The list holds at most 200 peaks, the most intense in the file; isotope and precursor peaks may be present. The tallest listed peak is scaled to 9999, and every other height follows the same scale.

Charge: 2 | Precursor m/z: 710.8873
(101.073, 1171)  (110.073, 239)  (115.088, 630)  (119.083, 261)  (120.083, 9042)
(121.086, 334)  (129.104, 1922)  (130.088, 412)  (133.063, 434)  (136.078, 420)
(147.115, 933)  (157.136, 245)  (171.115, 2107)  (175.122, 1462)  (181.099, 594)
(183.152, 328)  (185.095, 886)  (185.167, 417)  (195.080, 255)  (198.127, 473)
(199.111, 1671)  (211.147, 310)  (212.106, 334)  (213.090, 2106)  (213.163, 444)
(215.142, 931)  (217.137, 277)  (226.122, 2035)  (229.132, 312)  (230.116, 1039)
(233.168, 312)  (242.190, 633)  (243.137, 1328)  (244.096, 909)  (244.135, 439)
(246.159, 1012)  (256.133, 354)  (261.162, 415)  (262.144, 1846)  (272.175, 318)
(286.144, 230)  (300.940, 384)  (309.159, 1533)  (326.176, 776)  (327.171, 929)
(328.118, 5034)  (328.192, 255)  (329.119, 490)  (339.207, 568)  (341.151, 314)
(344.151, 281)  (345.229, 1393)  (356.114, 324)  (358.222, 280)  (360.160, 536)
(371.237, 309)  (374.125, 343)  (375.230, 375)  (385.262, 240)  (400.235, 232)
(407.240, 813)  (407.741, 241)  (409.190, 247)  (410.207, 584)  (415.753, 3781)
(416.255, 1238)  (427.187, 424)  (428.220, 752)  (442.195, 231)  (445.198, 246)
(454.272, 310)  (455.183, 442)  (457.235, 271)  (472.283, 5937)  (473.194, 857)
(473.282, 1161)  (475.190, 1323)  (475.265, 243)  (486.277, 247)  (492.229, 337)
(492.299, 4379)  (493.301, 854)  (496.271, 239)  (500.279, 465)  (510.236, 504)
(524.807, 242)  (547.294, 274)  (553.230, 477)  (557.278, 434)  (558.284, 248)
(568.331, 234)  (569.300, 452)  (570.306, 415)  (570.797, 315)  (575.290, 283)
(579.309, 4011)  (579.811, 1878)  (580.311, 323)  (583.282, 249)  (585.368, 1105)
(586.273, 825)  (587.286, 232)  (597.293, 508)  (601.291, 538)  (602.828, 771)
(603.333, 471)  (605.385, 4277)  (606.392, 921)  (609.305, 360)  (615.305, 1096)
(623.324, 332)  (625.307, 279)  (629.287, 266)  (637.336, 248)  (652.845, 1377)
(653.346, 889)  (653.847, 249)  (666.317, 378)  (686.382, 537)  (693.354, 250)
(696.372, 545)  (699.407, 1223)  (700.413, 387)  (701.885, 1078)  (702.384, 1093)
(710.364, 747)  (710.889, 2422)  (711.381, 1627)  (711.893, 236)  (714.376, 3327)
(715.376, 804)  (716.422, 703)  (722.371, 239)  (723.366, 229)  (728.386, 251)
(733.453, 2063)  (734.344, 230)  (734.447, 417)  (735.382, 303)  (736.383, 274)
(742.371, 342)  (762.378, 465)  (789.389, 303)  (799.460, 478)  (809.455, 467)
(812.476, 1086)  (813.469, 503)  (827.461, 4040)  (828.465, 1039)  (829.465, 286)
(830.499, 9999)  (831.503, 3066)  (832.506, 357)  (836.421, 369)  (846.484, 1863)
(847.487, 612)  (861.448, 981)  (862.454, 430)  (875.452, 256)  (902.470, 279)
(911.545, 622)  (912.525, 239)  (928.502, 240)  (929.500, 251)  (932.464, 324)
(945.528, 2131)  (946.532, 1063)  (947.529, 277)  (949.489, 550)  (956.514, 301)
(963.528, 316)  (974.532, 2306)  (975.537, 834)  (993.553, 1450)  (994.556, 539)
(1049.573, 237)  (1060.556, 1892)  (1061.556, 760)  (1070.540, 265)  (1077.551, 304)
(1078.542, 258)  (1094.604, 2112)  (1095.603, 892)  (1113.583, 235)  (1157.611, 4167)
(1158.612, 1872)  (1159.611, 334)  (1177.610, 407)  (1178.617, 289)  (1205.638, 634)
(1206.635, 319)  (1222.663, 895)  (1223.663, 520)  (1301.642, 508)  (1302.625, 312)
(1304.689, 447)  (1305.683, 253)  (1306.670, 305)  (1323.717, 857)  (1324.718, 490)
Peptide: PTQTFFNLPIDK
Confidence: 99%
Modified residues: none; Chemical formula: C67H101N15O19; Monoisotopic mass: 1419.7398 Da; Precursor error: +14.2 ppm; Explained intensity: 30%; Cleavages seen: 11 of 11; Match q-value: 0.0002; Protein match: TetR family transcriptional regulator (RAK27_01390, A0AAW9K1M7); Protein positions: 2-13; Organism: Carnobacterium maltaromaticum
Fragment assignments:
120.083 imm F
472.283 y4+
710.889 p++
1094.604 y9+
171.115 a2+
129.104 y1-H2O+
846.484 y7+
262.144 y2+
199.111 b2+
309.159 b3-H2O+
993.553 y8+
699.407 y6+
101.073 imm Q
473.282 y4+ iso1
585.368 y5+
702.384 p-H2O++ iso1
701.885 p-H2O++
147.115 y1+
327.171 b3+
1222.663 y10+
1095.603 y9+ iso1
1323.717 y11+
326.176 internal PID
602.828 y10-H2O++
428.220 b4+
1205.638 y10-NH3+
847.487 y7+ iso1
181.099 b2-H2O+
410.207 b4-H2O+
949.489 b8+
994.556 y8+ iso1
1223.663 y10+ iso1
1324.718 y11+ iso1
603.333 y10-H2O++ iso1
244.135 y2-H2O+
557.278 b5-H2O+
130.088 y1-NH3+
700.413 y6+ iso1
375.230 y3+
121.086 imm F iso1
932.464 b8-NH3+
1206.635 y10-NH3+ iso1
454.272 y4-H2O+
575.290 b5+
547.294 a5+
558.284 b5-H2O+ iso1
409.190 internal FFN

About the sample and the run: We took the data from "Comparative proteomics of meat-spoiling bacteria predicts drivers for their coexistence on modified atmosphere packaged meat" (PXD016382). Experimental condition: material: bacterial cells; medium: meat simulation medium; time: exponential growth phase. The peptides result from digestion with trypsin. Recorded with HCD fragmentation (instrument: Q Exactive HF-X).